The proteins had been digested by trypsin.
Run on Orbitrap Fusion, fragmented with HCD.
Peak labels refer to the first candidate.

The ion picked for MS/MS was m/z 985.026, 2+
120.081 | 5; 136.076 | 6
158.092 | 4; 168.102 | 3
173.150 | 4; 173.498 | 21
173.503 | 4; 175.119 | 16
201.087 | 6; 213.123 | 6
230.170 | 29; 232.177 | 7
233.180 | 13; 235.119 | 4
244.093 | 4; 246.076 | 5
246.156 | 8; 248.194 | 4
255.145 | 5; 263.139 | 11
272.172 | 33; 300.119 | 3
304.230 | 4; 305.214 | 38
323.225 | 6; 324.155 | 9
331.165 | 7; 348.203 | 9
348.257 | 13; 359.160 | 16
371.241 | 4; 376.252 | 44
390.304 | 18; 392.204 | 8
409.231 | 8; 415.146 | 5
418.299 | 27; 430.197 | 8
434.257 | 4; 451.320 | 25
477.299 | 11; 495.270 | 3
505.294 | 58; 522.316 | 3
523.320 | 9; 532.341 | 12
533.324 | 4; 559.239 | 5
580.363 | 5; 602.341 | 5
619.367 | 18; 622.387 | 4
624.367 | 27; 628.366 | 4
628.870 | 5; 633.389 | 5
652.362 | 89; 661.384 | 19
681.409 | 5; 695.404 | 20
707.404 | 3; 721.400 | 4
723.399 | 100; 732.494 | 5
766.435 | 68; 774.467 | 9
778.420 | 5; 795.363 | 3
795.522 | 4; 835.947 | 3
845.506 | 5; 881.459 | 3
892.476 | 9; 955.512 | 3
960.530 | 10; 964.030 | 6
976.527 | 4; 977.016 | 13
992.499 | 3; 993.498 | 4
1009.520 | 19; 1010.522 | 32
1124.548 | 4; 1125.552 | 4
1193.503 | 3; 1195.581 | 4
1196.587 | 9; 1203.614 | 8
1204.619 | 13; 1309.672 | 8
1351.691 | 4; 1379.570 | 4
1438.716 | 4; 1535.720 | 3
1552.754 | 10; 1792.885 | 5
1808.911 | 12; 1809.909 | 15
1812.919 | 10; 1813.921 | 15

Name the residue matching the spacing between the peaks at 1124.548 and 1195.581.
gap=71.033; residue=alanine (A); residue mass=71.037

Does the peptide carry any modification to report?
Affirmative: a TMTpro tag on the N-terminus.

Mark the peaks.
{"imm. F": 120.081, "y1-NH3": 158.092, "y1": 175.119, "y2-NH3": 255.145, "y2": 272.172, "intact tag": 305.214, "int(PLH)": 348.203, "a1": 390.304, "y3-NH3": 392.204, "y3": 409.231, "b1": 418.299, "int(FPLH)": 495.270, "y4": 522.316, "b2": 532.341, "y5-NH3": 602.341, "y5": 619.367, "a3": 633.389, "b3": 661.384, "y6": 766.435, "b4": 774.467, "b5": 845.506, "y7": 881.459, "b6": 960.530, "y8-NH3": 992.499, "y8-NH3 M+1": 993.498, "y8": 1009.520, "y9": 1124.548, "y9 M+1": 1125.552, "y10": 1195.581, "b8": 1203.614}

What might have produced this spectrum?
[TMTpro]-LNELADQDFPLHPR [secure]

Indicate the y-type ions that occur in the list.
y1, y2, y3, y4, y5, y6, y7, y8, y9 and y10.

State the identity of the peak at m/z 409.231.
m/z 409.231 corresponds to y3, i.e. the last 3 residues (HPR), charge 1+.

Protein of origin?
Tripartite motif-containing protein 2 (Trim2, D3ZQG6), residues 281 to 294.